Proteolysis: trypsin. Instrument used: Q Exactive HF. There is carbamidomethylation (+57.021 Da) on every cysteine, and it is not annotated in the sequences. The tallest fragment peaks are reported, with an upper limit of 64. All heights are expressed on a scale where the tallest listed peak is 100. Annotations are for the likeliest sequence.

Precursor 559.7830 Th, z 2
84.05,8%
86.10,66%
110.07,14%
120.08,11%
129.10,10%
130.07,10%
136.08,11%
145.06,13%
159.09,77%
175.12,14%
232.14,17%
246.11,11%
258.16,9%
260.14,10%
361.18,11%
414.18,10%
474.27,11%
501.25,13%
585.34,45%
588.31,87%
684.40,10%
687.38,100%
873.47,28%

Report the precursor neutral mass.
First m/z − 1.00728, then × 2: 1117.551 Da.

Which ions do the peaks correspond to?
{"175.12": "y1 +R", "232.14": "y2 +G", "361.18": "y3 +E", "474.27": "y4 +L", "588.31": "y5 +N", "687.38": "y6 +V", "873.47": "y7 +W", "145.06": "b2 +SG", "246.11": "b3 +T", "414.18": "b4-H2O", "501.25": "internal TWVN", "84.05": "Imm-E-H2O", "86.10": "Imm-L/I", "159.09": "Imm-W"}

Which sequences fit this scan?
- SGTWVNLEGR: 99%

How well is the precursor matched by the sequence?
Computed m/z 559.7831, giving -0.2 ppm error.

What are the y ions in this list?
y1, y2, y3, y4, y5, y6 and y7.